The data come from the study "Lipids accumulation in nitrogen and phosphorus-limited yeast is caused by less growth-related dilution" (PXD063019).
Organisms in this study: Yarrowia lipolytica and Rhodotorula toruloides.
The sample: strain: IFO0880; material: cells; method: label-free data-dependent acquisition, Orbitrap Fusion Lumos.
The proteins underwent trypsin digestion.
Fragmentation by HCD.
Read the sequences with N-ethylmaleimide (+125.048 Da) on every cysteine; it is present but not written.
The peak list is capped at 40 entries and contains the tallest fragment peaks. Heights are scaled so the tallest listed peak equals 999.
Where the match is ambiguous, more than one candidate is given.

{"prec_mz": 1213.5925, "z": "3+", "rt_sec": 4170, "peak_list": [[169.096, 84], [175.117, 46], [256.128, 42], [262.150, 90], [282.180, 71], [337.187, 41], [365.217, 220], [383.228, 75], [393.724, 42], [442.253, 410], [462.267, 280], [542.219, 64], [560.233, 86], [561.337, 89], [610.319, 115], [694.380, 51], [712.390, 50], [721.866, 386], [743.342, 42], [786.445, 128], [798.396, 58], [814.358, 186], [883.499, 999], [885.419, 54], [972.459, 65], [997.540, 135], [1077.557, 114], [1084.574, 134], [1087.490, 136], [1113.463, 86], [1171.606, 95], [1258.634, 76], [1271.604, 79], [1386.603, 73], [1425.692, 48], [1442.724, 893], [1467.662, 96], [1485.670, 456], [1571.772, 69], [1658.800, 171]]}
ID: TTAPPAASTSSDPSDVPALTLSEPSSSSNPPQVSLSR (secure)
Mass error: -1.1 ppm
Explained intensity: 87%
Organism: Rhodotorula toruloides
Neutral mass: 3637.756 Da
Stretches of unproven order: T1-A7, S8-T9, P13-D15, P17-L21, P24-S25, P31-Q32, S34-L35
Matched peaks:
- 169.096: internal-AP
- 175.117: y1
- 256.128: b3-H2O
- 262.150: y2
- 282.180: internal-PAL
- 337.187: internal-APPA
- 383.228: internal-PALT
- 393.724: y7^2
- 442.253: y8^2
- 462.267: y4
- 560.233: internal-PSSSSN
- 561.337: y5
- 610.319: b7
- 721.866: y14^2
- 786.445: y7
- 798.396: b9
- 883.499: y8
- 972.459: b11
- 997.540: y9
- 1077.557: y21^2
- 1084.574: y10
- 1087.490: b12
- 1171.606: y11
- 1258.634: y12
- 1386.603: b15
- 1425.692: y14-NH3
- 1442.724: y14
- 1467.662: b16-H2O
- 1485.670: b16
- 1571.772: y15
- 1658.800: y16